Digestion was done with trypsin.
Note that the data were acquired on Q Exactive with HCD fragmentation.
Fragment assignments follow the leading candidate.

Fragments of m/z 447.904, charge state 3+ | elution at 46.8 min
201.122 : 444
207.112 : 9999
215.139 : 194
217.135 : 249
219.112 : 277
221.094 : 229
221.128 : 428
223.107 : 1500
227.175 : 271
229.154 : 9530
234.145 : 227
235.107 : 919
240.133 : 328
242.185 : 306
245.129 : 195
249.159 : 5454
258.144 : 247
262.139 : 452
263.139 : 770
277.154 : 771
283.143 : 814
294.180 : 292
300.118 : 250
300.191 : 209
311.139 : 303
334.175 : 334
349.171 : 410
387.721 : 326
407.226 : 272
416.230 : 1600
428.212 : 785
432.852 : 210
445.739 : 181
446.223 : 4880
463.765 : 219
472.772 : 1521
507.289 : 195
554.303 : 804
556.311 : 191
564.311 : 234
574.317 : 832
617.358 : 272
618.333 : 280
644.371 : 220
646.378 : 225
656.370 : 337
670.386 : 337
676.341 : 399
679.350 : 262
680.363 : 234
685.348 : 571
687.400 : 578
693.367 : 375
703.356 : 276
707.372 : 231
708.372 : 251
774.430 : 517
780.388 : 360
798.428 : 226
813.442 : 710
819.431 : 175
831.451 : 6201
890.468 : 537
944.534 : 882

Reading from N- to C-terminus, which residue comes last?
Lysine, K.

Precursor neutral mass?
1340.690 Da, found by subtracting 1.00728 from the m/z and multiplying the difference by 3.

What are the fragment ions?
262.139,y2
349.171,y3
446.223,y4
574.317,y5
687.400,y6
774.430,y7
387.721,y7^2+
831.451,y8
416.230,y8^2+
944.534,y9
472.772,y9^2+
554.303,y10^2+
235.107,b2
428.212,y4-18
556.311,y5-18
813.442,y8-18
407.226,y8-18^2+
463.765,y9-18^2+
207.112,a2
201.122,SL internal
240.133,IGS-18 internal
242.185,LK internal
249.159,YI-28 internal
258.144,IGS internal
277.154,YI internal
283.143,FY-28 internal
300.118,PSD internal
311.139,FY internal
334.175,YIG internal

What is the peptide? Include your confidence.
1) SFYIGSLKPSDK (99%)

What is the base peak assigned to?
The signal at m/z 207.112 corresponds to a2, namely the first 2 residues (SF), charge 1+, minus CO.

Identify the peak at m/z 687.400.
The signal at m/z 687.400 is annotated y6: the last 6 residues (LKPSDK), charge 1+.

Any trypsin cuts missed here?
No missed sites.